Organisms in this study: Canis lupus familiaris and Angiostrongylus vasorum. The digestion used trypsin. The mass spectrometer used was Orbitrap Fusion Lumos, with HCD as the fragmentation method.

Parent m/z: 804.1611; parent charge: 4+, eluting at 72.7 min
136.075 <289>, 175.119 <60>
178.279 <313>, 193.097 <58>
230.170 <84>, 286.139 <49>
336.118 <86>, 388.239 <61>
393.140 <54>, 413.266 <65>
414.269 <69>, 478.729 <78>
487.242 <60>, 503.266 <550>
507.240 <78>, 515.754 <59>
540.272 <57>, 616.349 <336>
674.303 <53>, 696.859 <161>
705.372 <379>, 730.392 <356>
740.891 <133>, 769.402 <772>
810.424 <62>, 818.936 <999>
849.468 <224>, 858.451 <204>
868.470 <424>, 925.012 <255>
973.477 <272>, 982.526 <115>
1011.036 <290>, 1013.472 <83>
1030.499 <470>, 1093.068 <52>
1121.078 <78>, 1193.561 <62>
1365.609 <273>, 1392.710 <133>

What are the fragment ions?
y1 at 175.119, y8 at 849.468, y13^2 at 705.372, y14^2 at 740.891, y15^2 at 769.402, y16^2 at 818.936, y17^2 at 868.470, y18^2 at 925.012, y19^2 at 982.526, y20^2 at 1011.036, y22^2 at 1121.078, b2 at 388.239, b3 at 503.266, b4 at 616.349, b5 at 730.392, b6 at 858.451, b7 at 973.477, b8 at 1030.499, b9 at 1193.561, b11 at 1365.609, y13-NH3 at 1392.710, y13-NH3^2 at 696.859, y16-NH3^2 at 810.424, b8-NH3 at 1013.472, GDL internal at 286.139, DGY internal at 336.118, DGYG internal at 393.140, imm. Y at 136.075, intact tag at 230.170

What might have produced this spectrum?
(+229.16)-SADLNQDGYGDLVVGAPGYSRPGHVQVGR
Match confidence: 99%

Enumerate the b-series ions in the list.
b2, b3, b4, b5, b6, b7, b8, b9 and b11.